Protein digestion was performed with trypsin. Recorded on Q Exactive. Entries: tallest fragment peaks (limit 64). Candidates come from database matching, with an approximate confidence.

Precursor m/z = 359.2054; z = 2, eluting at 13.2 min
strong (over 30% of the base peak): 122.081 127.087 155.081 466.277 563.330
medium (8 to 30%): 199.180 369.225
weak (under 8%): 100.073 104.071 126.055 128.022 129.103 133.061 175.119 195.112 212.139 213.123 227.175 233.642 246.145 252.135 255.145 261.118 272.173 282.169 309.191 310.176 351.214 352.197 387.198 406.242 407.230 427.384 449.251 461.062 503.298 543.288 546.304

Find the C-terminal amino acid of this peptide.
The residue is arginine (R).

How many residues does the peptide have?
Residue count: 7.

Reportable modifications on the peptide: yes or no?
No modifications to list.

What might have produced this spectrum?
{"GPPPPPR": 0.98}

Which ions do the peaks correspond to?
y1 (175.119), y2 (272.173), y3 (369.225), y4 (466.277), y4++ (233.642), y5 (563.330), y5++ (282.169), b2 (155.081), b3 (252.135), b6 (543.288), y2-NH3 (255.145), y3-H2O (351.214), y3-NH3 (352.197), y4-NH3 (449.251), y5-NH3 (546.304), a2 (127.087), int. PP (195.112)

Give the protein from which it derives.
Integrator complex subunit 5 (INTS5, Q6P9B9), residues 463 to 469 (not unique: other genes encoding it, 7).

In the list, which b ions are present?
b2, b3 and b6.

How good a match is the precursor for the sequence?
Referenced to the computed m/z of 359.2058, the error is -1.0 ppm.

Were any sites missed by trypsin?
No site was missed.